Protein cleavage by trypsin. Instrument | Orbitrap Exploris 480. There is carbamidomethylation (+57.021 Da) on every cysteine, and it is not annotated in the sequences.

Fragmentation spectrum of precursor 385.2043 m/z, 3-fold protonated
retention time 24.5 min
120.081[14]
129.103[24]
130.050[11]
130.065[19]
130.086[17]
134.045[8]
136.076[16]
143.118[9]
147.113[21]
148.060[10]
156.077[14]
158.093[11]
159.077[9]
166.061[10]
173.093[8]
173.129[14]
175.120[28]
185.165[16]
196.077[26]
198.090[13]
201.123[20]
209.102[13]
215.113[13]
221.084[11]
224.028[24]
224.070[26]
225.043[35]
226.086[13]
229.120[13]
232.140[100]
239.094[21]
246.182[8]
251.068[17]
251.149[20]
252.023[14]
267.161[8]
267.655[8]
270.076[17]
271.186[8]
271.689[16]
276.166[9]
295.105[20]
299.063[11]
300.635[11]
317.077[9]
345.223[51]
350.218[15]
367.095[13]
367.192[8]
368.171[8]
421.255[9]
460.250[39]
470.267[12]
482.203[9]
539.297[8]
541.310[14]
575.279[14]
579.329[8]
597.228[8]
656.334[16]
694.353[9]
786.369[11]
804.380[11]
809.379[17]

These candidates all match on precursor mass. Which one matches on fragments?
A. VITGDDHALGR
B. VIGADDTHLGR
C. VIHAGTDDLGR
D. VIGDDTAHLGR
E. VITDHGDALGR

C; VIHAGTDDLGR.

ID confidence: secure
Ion assignments: y2 = 232.14 | y3 = 345.22 | y4 = 460.25 | y1 = 175.12 | b8 = 809.38 | a2 = 185.17 | b3 = 350.22 | y5 = 575.28 | y2-NH3 = 215.11 | y8 = 804.38 | y1-NH3 = 158.09 | y8-H2O = 786.37 | b7 = 694.35 | b4 = 421.26 | b6 = 579.33